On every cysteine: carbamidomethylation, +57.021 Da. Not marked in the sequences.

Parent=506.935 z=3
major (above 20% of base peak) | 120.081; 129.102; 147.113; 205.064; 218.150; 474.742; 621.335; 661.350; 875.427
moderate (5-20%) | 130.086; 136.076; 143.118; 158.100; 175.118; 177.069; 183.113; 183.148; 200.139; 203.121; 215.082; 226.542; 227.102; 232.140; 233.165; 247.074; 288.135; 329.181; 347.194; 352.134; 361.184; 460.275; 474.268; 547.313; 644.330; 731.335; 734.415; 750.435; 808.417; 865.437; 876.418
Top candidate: QVDEQGKLFLEGR
Confidence: 99%
Calculated mass: 1517.7838 Da
Bond coverage: 7 of 12
Stretches of unproven order: Q1-Q5, G6-K7
Annotation: 120.08 F immonium, 175.12 y1, 200.14 a2, 232.14 y2, 361.18 y3, 460.28 y8^2, 474.27 y4, 621.34 y5, 644.33 b11^2, 734.42 y6
Probable second peptide in the scan: M[Oxidation]GFNSLEAK, charge 2, m/z 506.74; its peaks: 147.11 y1, 205.06 b2, 218.15 y2, 347.19 y3, 352.13 b3, 661.35 y6, 808.42 y7, 865.44 y8

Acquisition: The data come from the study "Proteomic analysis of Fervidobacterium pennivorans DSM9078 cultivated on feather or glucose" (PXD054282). The sample analysed here came from Fervidobacterium pennivorans DSM 9078. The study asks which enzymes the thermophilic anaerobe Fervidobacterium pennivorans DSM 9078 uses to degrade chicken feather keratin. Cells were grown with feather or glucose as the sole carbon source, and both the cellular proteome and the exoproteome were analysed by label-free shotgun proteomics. Sample conditions: strain: DSM 9078; genome: CP003260. Peptides were generated by digestion with trypsin. Instrument for these spectra: Orbitrap Exploris 480.